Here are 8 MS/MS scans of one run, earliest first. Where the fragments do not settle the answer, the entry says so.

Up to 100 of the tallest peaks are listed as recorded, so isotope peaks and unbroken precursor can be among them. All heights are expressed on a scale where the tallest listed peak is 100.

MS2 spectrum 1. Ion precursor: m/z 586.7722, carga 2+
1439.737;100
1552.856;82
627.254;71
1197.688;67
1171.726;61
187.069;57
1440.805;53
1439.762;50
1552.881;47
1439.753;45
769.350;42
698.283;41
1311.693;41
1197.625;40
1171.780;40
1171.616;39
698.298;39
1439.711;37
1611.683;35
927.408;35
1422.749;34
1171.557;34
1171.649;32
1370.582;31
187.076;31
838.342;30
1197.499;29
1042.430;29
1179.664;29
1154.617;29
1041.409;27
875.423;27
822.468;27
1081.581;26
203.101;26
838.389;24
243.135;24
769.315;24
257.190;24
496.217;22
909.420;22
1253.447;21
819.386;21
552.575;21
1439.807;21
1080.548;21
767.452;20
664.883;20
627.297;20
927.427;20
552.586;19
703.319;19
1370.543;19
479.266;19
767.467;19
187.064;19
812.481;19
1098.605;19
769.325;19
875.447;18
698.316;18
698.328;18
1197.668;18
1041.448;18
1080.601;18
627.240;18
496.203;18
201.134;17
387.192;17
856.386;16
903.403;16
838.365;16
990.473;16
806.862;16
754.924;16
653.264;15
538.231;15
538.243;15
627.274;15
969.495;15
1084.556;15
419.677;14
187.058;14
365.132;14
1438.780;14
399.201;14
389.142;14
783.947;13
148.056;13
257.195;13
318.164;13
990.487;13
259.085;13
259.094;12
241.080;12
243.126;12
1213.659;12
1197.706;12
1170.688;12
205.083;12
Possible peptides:
1) HESAAMAASANI - strong
PTMs: none
Calculated monoisotopic mass: 1171.5292 Da
Share of listed intensity explained: 13%
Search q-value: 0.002
Annotation: 387.192 y4-17, 419.677 b9-18^2, 496.217 b5, 627.254 b6, 698.298 b7, 769.325 b8, 819.386 y9, 838.342 b9-18, 856.386 b9, 909.420 b10-18, 927.408 b10, 1041.448 b11

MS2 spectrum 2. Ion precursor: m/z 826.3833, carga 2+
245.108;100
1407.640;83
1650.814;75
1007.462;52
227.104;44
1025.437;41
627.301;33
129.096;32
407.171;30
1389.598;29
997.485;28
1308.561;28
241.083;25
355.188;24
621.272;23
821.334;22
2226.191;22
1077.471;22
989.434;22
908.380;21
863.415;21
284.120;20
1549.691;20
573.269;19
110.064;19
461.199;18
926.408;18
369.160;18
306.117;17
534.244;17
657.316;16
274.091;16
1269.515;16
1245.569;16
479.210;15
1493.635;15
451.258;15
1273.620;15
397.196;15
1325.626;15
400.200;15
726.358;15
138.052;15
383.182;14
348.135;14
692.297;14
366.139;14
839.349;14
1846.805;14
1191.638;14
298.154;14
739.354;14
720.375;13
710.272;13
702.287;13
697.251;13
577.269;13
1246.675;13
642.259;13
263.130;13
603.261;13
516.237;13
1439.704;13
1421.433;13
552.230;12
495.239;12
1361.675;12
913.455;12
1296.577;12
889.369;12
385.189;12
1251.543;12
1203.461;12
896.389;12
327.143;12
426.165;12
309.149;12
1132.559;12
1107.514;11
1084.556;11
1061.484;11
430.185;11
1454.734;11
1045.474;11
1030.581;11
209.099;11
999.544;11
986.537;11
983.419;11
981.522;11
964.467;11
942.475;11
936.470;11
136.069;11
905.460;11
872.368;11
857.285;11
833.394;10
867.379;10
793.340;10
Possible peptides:
1) EHGVESAESVPEGVPE - very strong
PTMs: none
Calculated monoisotopic mass: 1650.7373 Da
Share of listed intensity explained: 35%
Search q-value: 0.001
Annotation: 227.104 y2-18, 245.108 y2, 284.120 internal-PEG, 306.117 b3-18, 383.182 y4-18, 534.244 b5-18, 552.230 b5, 621.272 b6-18, 627.301 y6, 692.297 b7-18, 726.358 y7, 821.334 b8-18, 839.349 b8, 908.380 b9-18, 926.408 b9, 942.475 y9, 1007.462 b10-18, 1025.437 b10, 1251.543 b12, 1308.561 b13, 1389.598 b14-18, 1407.640 b14

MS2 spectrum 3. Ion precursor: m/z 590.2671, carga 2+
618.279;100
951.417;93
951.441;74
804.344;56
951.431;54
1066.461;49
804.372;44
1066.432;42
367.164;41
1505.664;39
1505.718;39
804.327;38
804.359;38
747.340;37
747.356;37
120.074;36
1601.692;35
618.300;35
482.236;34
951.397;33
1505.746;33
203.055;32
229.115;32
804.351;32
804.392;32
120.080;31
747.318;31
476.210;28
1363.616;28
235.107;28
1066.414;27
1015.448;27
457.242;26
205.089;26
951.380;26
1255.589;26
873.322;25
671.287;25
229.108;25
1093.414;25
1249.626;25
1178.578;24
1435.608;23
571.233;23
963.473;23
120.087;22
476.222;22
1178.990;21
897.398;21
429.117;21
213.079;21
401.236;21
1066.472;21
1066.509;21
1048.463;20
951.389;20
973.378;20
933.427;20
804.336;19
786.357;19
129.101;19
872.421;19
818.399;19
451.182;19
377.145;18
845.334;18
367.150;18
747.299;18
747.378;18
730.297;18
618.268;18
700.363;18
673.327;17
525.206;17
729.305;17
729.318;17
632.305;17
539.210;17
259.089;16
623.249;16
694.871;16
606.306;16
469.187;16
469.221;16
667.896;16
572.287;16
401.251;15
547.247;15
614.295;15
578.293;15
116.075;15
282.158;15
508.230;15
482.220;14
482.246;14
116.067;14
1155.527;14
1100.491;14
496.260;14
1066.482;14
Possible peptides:
1) IDFGEAARADD - very strong
PTMs: none
Calculated monoisotopic mass: 1178.5204 Da
Share of listed intensity explained: 21%
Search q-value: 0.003
Annotation: 120.080 imm(F), 229.115 b2, 457.242 b9-18^2, 476.210 y4, 525.206 y10-17^2, 547.247 y5, 618.279 y6, 729.318 y7-18, 730.297 y7-17, 747.318 y7, 786.357 y8-18, 804.351 y8, 933.427 y9-18, 951.417 y9, 1048.463 y10-18, 1066.432 y10

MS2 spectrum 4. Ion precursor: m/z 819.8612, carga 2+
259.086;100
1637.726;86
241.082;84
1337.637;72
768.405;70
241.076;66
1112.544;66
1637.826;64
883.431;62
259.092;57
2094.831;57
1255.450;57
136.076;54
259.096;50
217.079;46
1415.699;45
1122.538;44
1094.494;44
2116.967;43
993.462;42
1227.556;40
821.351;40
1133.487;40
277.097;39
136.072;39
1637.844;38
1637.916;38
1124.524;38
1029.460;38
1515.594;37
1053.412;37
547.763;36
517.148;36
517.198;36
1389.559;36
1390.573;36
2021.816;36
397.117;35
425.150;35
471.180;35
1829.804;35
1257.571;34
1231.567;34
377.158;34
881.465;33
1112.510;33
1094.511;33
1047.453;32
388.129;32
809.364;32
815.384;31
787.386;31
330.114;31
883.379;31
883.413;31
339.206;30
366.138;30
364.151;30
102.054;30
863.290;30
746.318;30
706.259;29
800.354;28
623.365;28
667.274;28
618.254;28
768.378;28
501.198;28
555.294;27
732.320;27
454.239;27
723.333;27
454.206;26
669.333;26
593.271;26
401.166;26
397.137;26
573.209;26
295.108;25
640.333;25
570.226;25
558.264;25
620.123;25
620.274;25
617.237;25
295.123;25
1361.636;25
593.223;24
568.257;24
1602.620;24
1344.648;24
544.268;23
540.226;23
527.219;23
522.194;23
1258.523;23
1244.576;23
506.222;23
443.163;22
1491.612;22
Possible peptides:
1) TPIQDNVDQTYSEE - strong
PTMs: none
Calculated monoisotopic mass: 1637.7057 Da
Share of listed intensity explained: 15%
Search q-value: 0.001
Annotation: 102.054 imm(E), 136.076 imm(Y), 259.092 y2-18, 277.097 y2, 527.219 y4, 555.294 b5, 669.333 b6, 768.378 b7, 883.413 b8, 993.462 b9-18, 1094.511 b10-18, 1112.510 b10, 1257.571 b11-18, 1258.523 b11-17, 1344.648 b12-18, 1491.612 b13

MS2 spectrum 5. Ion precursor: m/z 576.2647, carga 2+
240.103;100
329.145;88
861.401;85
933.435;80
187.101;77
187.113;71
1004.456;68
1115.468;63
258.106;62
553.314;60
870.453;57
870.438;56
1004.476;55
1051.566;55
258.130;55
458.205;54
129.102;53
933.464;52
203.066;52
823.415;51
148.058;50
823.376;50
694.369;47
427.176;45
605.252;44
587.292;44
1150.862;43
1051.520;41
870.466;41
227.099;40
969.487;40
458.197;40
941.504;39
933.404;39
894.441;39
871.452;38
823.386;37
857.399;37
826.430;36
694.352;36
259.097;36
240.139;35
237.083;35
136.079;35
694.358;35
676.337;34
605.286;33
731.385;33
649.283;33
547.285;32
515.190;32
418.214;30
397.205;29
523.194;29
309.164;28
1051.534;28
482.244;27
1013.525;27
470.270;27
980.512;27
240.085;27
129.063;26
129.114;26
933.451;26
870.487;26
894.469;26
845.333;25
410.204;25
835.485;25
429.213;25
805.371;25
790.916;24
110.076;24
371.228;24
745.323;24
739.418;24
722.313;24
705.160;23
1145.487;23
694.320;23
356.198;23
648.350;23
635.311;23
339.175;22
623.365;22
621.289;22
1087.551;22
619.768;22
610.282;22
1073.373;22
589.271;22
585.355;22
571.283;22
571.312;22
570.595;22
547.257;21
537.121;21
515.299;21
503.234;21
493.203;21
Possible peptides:
1) (+42.01)-SQAEFEKAAE - strong
PTMs: acetylation on the N-terminus
Calculated monoisotopic mass: 1150.5142 Da
Share of listed intensity explained: 23%
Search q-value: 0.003
Annotation: 148.058 y1, 240.103 b2-18, 258.106 b2, 329.145 b3, 339.175 y6-17^2, 418.214 y4, 458.197 b4, 458.205 b8-18^2, 503.234 y9-17^2, 547.285 y5, 605.252 b5, 676.337 y6-18, 694.352 y6, 805.371 y7-18, 823.386 y7, 894.441 y8, 933.435 b8, 1004.476 b9

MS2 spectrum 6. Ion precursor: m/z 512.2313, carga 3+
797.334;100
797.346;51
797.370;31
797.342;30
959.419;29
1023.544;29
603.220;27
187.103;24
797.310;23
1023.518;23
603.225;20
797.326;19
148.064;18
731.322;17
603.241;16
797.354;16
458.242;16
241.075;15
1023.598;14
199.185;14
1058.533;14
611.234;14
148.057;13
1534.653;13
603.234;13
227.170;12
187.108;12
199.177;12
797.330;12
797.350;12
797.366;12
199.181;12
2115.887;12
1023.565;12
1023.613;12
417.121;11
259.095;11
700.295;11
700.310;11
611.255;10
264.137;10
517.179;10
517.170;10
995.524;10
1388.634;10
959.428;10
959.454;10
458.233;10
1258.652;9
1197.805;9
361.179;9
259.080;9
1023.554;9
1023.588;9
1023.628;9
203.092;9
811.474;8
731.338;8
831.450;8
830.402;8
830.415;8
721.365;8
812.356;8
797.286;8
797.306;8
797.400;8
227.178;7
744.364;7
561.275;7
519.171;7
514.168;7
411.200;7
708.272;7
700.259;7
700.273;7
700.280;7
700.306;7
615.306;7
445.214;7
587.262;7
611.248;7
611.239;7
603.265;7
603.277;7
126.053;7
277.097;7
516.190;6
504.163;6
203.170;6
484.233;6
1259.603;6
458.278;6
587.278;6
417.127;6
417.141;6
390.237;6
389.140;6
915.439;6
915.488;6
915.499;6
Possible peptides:
1) DGSEDKVVEVAEEE - strong
PTMs: none
Calculated monoisotopic mass: 1533.6682 Da
Share of listed intensity explained: 8%
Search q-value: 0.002
Annotation: 148.057 y1, 259.095 y2-18, 277.097 y2, 389.140 b4, 504.163 b5, 731.322 b7, 812.356 b8-18, 830.402 b8, 959.428 b9, 1058.533 b10

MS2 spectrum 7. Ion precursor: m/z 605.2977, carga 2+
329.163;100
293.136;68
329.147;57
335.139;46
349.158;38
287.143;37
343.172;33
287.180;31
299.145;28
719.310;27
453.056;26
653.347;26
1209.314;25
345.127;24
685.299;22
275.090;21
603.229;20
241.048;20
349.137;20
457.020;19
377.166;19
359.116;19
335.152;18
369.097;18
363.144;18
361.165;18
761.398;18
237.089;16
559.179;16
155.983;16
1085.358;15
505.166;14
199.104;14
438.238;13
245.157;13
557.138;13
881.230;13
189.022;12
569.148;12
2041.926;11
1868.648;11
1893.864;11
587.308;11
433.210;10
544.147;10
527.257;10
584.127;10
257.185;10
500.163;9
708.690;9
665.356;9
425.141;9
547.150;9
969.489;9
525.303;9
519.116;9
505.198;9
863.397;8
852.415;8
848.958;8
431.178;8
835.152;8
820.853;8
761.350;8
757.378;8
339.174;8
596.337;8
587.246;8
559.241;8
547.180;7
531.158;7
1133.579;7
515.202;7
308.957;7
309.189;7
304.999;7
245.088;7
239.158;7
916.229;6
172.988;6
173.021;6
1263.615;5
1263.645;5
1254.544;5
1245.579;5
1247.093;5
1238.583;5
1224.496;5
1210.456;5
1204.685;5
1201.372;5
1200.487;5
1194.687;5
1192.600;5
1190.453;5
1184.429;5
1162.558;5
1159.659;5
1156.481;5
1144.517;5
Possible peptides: unidentified

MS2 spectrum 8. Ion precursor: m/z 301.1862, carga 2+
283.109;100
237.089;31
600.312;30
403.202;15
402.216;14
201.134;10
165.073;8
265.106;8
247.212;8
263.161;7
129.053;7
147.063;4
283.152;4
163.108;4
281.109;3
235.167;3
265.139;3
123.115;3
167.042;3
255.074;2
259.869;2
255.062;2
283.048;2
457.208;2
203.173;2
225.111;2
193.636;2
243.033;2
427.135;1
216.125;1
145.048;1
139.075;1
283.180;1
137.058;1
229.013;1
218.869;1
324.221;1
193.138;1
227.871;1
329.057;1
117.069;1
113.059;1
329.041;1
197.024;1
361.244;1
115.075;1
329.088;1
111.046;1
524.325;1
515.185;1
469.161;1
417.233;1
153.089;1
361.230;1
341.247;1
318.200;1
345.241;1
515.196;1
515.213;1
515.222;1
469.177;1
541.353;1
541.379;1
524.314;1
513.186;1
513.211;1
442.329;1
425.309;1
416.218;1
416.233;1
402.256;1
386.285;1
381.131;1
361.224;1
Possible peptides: no confident match

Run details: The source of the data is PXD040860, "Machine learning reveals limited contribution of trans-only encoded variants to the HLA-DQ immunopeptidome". Species sampled: Homo sapiens. HLA-DQ-bound peptides were purified with an HLA-DQ-specific antibody from 16 HLA-homozygous B lymphoblastoid cell lines covering 14 frequent HLA-DQ molecules. The data were used to train and evaluate a peptide presentation predictor and to test whether trans-only HLA-DQ alpha/beta variants contribute to the HLA-DQ immunopeptidome. Each cell line's eluate was fractionated by reversed-phase HPLC, and each fraction was run separately. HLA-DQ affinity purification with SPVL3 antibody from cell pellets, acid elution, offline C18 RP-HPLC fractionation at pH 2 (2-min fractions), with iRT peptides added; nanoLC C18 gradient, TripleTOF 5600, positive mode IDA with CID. Sample details: run type: fraction series; strain: IHW09031; material: HLA-homozygous B lymphoblastoid cells; medium: RPMI with 15% fetal bovine serum and sodium pyruvate; extract: HLA-DQ-bound peptides (SPVL3 antibody affinity eluate); fraction: RP-HPLC fraction 18. No digest: the peptides were measured without adding a protease. The peptides were measured on TripleTOF 5600.